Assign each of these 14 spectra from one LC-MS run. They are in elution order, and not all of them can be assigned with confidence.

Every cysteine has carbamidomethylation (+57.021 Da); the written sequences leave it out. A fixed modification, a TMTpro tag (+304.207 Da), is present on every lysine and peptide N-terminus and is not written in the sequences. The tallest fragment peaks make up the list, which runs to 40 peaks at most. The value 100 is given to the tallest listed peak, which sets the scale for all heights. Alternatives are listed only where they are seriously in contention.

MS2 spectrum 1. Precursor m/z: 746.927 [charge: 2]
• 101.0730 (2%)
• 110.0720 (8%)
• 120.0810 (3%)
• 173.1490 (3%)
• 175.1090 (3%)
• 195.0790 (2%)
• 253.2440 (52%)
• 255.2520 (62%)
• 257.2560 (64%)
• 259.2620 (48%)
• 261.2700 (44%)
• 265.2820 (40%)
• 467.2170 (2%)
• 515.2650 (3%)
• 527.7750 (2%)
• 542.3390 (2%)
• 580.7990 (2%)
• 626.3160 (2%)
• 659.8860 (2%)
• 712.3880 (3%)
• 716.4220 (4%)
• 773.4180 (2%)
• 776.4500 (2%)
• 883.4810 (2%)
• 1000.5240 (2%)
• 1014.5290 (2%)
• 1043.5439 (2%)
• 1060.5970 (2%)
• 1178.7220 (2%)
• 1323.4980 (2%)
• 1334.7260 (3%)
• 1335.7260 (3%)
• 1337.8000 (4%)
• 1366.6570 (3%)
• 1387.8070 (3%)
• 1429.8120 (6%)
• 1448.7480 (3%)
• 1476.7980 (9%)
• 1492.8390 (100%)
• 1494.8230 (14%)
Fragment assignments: y4 = 776.4500 | y6 +HF = 1060.5970 | y6-NH3 = 1043.5439 | a2 = 542.3390 | Imm-H = 110.0720 | Imm-F = 120.0810
Likeliest peptide: QHFNPNK [0.90]

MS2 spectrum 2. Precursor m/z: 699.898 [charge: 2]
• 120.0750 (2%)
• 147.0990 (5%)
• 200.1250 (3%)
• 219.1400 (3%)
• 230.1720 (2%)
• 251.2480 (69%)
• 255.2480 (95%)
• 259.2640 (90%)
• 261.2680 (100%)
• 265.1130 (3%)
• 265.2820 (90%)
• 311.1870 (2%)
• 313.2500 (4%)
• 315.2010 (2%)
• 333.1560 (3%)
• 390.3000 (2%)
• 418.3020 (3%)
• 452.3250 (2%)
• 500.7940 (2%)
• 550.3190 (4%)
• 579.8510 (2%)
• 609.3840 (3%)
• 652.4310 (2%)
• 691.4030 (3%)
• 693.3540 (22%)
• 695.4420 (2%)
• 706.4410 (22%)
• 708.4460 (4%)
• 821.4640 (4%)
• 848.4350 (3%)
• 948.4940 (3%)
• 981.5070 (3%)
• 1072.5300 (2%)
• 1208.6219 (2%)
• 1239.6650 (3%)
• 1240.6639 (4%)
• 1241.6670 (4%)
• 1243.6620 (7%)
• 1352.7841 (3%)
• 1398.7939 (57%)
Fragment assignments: y3 +SAK = 609.3840 | y4 +P = 706.4410 | y5 +D = 821.4640 | y6 +C = 981.5070 | b1 +L = 418.3020 | b3 +CD = 693.3540 | b6 +PSA = 948.4940 | a1 = 390.3000 | precursor = 1398.7939
Likeliest peptide: LCDPSAK [0.90]

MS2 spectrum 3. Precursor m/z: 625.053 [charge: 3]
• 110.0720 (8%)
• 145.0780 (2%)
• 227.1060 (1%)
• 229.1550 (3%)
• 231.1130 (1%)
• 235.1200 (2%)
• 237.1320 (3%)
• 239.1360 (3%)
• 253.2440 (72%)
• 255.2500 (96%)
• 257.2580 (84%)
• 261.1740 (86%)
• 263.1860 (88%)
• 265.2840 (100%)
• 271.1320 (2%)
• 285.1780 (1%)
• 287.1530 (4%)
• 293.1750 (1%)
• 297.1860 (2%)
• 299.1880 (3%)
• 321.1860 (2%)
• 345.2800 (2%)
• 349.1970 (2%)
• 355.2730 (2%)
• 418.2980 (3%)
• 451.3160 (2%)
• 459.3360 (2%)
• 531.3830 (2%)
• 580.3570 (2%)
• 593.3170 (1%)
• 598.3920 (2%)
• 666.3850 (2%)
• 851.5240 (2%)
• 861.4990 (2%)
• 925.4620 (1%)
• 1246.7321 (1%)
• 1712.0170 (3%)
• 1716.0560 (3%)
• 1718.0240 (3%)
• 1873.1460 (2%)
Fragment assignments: y1 +K = 451.3160 | y2 +E = 580.3570 | b1 +L = 418.2980 | b2 +L = 531.3830 | b5 +NTD = 861.4990 | precursor = 1873.1460
Likeliest peptide: LLNTDKEK [0.90]

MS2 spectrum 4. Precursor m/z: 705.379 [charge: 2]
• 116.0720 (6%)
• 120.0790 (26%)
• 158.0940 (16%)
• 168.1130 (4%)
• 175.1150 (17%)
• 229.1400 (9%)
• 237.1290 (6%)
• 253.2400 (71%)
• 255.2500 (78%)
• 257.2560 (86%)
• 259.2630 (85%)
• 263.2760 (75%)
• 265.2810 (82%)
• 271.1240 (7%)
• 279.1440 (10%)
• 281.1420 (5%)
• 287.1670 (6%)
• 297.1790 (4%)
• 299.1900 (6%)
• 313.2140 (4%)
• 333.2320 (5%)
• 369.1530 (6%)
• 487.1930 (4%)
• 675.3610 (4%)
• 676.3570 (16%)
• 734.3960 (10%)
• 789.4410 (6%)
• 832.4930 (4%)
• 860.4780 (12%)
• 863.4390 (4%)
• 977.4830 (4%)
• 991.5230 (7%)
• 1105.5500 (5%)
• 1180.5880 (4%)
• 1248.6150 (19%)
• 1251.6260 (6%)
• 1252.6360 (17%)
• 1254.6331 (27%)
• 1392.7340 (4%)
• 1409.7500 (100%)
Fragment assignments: y6 = 734.3960 | y7 +E = 863.4390 | y8 +N = 977.4830 | b3 +QNE = 676.3570 | b4 +I = 789.4410 | b5 +A = 860.4780 | b6 +M = 991.5230 | y1-NH3 = 158.0940 | precursor = 1409.7500 | Imm-F = 120.0790
Likeliest peptide: QNEIAMFPR [0.90]

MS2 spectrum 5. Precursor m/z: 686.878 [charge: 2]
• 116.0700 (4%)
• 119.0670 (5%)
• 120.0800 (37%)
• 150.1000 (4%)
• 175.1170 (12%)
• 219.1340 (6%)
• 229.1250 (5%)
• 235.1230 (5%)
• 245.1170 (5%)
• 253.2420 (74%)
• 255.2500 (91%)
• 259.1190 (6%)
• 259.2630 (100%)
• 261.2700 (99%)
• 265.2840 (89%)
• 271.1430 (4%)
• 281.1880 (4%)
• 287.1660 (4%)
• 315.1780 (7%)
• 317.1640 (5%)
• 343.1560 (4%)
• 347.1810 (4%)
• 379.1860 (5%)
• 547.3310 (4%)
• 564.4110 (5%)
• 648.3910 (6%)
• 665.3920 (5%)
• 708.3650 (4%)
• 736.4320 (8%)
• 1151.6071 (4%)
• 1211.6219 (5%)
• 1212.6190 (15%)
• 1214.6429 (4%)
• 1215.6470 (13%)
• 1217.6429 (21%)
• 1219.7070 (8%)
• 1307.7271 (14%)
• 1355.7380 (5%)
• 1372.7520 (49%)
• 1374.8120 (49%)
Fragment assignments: y1 +R = 175.1170 | y6 = 708.3650 | b3 +NFV = 665.3920 | b4 +A = 736.4320 | precursor = 1372.7520 | Imm-F = 120.0800
Likeliest peptide: NFVAFEVSR [0.90]

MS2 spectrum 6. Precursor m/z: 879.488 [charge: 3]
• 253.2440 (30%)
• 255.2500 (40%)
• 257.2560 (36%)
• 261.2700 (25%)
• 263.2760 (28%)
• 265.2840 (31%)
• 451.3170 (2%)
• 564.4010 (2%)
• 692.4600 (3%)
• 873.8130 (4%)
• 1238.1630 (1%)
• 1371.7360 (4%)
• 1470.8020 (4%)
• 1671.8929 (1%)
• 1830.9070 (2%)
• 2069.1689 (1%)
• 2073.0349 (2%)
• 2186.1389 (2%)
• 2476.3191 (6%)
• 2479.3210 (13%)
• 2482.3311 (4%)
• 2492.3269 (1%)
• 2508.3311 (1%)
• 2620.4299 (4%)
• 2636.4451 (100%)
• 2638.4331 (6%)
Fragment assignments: y1 +K = 451.3170 | y2 +L = 564.4010 | y3 +Q = 692.4600 | b6 = 1371.7360 | b7 +V = 1470.8020 | b9 +SN = 1671.8929 | b12 +CIQ = 2073.0349 | b13 +L = 2186.1389 | precursor-NH3+++ = 873.8130 | precursor = 2636.4451
Likeliest peptide: FDEKENVSNCIQLK [0.90]

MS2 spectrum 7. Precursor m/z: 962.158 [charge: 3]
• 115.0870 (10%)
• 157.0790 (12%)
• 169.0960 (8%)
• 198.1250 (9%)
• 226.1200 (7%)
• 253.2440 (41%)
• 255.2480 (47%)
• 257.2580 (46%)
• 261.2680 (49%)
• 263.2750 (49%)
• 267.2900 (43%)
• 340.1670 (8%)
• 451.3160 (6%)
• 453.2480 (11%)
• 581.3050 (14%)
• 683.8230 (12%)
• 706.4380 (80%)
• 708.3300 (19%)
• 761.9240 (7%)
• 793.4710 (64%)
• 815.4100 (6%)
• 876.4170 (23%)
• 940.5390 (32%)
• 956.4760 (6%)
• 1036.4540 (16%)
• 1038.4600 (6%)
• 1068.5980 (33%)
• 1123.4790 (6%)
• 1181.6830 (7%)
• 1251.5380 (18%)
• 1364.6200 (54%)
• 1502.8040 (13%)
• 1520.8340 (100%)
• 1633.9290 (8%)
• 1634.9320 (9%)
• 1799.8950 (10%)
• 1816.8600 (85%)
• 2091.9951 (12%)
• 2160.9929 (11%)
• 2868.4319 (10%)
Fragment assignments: y1 +K = 451.3160 | y4 +PSA = 706.4380 | y5 +S = 793.4710 | y6 +F = 940.5390 | y7 +Q = 1068.5980 | y8 +I = 1181.6830 | y11 +PQN = 1520.8340 | y12 +L = 1633.9290 | b3 +ENC = 708.3300 | b5 +PA = 876.4170 | b6 +C = 1036.4540 | b7 +S = 1123.4790 | b8 +Q = 1251.5380 | b9 +L = 1364.6200 | b13 = 1816.8600 | b15 +QF = 2091.9951 | b16-H2O = 2160.9929 | precursor-NH3+++ = 956.4760 | internal-PA = 169.0960 | internal-PQ-CO = 198.1250 | internal-PQ = 226.1200 | internal-PQNIQ = 581.3050 | y12 M+1 = 1634.9320
Likeliest peptide: ENCPACSQLPQNIQFSPSAK [0.99]

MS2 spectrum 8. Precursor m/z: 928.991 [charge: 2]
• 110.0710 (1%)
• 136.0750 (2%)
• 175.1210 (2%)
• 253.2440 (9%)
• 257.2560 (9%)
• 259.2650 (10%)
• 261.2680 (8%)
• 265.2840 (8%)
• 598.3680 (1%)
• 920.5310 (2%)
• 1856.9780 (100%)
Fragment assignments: y1 +R = 175.1210 | y5 = 598.3680 | precursor = 1856.9780 | Imm-Y = 136.0750
Likeliest peptide: FTLYNSNDLVNPR [0.60] or anything else [0.40]

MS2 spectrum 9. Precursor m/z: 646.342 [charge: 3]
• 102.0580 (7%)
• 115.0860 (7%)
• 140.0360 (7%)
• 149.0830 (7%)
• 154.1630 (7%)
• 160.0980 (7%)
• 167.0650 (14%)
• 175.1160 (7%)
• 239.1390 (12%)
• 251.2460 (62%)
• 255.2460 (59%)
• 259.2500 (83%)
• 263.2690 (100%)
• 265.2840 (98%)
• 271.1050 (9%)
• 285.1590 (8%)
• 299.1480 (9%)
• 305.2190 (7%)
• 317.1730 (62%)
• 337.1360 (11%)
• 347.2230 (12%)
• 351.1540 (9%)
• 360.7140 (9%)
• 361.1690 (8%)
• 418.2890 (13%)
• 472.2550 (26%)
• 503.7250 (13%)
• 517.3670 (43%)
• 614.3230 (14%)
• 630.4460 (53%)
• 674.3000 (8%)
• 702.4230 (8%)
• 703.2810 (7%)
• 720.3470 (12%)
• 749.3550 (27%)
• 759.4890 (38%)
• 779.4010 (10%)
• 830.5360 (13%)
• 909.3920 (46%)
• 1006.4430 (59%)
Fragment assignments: y1 +R = 175.1160 | y6 = 749.3550 | y7 +C = 909.3920 | y8 +P = 1006.4430 | y8++ = 503.7250 | b2 +LV = 517.3670 | b3 +L = 630.4460 | b4 +E = 759.4890 | b5 +A = 830.5360
Likeliest peptide: LVLEATPCETGWTR [0.99]

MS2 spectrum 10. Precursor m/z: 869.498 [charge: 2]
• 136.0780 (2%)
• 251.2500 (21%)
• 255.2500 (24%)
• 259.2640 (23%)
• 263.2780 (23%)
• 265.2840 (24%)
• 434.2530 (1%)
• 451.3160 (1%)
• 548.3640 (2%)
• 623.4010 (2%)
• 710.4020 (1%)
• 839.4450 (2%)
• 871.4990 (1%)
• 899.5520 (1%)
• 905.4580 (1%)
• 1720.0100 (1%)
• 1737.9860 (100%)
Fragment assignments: y1 +K = 451.3160 | y3 +TA = 623.4010 | y5 +YL = 899.5520 | b1 +E = 434.2530 | b3 +LY = 710.4020 | b4 +E = 839.4450 | precursor = 1737.9860 | Imm-Y = 136.0780
Likeliest peptide: ELYEYLTAK [0.90]

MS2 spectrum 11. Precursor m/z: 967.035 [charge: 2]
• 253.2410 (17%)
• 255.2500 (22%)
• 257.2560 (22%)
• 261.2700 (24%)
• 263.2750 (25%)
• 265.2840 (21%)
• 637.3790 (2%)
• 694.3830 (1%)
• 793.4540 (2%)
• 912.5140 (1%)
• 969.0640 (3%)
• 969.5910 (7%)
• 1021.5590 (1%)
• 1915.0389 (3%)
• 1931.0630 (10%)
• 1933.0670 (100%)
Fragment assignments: y3 +GEK = 637.3790 | y5 +QF = 912.5140 | b3 +FNQ = 694.3830 | b4 +V = 793.4540 | b6 +LD = 1021.5590 | precursor = 1933.0670
Likeliest peptide: FNQVLDQFGEK [0.90]

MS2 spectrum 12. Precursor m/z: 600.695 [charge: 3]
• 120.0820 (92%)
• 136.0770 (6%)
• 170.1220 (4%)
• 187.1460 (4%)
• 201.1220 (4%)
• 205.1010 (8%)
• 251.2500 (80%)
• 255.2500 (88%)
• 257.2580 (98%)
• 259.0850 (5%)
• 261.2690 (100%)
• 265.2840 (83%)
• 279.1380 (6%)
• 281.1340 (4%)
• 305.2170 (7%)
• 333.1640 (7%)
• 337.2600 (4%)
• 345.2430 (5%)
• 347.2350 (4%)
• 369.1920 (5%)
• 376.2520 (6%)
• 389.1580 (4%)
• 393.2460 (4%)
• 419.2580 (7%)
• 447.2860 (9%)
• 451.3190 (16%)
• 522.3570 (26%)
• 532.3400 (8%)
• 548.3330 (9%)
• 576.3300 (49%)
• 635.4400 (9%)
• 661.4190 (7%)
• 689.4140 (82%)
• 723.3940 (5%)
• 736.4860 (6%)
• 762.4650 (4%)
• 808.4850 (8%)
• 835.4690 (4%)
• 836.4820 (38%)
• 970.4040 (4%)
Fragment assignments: y1 +K = 451.3190 | y2 +A = 522.3570 | y3 +I = 635.4400 | y4 +T = 736.4860 | b1 +A = 376.2520 | b2 +A = 447.2860 | b3 +E = 576.3300 | b4 +L = 689.4140 | b5 +F = 836.4820 | a3 = 548.3330 | a4 = 661.4190 | a5 = 808.4850 | Imm-F = 120.0820
Likeliest peptide: AAELFVETIAK [0.99]

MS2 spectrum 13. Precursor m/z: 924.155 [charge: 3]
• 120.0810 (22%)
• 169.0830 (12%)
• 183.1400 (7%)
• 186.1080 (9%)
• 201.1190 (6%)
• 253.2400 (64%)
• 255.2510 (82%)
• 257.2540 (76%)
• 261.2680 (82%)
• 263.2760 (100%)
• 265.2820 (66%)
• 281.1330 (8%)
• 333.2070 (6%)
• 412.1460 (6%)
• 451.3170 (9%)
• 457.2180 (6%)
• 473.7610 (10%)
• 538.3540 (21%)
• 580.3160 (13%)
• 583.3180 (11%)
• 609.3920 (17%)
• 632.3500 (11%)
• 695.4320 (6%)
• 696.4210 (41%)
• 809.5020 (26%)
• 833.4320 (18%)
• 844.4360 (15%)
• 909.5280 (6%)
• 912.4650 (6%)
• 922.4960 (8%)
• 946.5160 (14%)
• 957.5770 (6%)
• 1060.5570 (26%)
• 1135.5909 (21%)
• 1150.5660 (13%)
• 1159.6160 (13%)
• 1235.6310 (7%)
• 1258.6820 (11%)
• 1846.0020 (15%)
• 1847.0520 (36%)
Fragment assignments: y1 +K = 451.3170 | y8 = 1135.5909 | b2 +MF = 583.3180 | b5 +PEL = 922.4960 | Imm-F = 120.0810
Likeliest peptide: MFPELNNLLGTTPDGTEQGK [0.90]

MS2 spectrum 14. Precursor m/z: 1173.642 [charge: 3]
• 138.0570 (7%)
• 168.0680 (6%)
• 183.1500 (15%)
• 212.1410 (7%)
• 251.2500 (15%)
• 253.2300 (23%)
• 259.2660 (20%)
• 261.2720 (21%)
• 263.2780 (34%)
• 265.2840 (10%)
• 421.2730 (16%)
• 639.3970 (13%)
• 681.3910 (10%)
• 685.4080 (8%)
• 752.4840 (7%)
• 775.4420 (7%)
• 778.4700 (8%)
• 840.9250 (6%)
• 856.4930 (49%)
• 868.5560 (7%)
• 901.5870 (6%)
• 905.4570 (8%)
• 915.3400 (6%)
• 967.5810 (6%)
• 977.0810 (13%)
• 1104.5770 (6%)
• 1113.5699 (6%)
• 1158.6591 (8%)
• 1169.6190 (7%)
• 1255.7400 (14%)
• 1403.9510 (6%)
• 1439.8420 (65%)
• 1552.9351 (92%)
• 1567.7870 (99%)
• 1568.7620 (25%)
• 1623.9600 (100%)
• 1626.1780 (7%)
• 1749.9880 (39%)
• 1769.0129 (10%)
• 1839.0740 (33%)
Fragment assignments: y3 +TSK = 639.3970 | y4 +L = 752.4840 | y7 +CEQ = 1169.6190 | y10 +PDW = 1567.7870 | y11++ +L = 840.9250 | b7 = 1158.6591 | b8 +P = 1255.7400 | b10 +LA = 1439.8420 | b11 +L = 1552.9351 | b12 +A = 1623.9600 | b15 +SGA = 1839.0740 | b14-H2O = 1749.9880
Likeliest peptide: ILQQIEEPLALASGALPDWCEQLTSK [0.90]

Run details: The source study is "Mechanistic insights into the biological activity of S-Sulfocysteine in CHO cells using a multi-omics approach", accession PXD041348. Taxon: Cricetulus griseus. Protein cleavage by trypsin. Analysis was carried out on timsTOF Pro.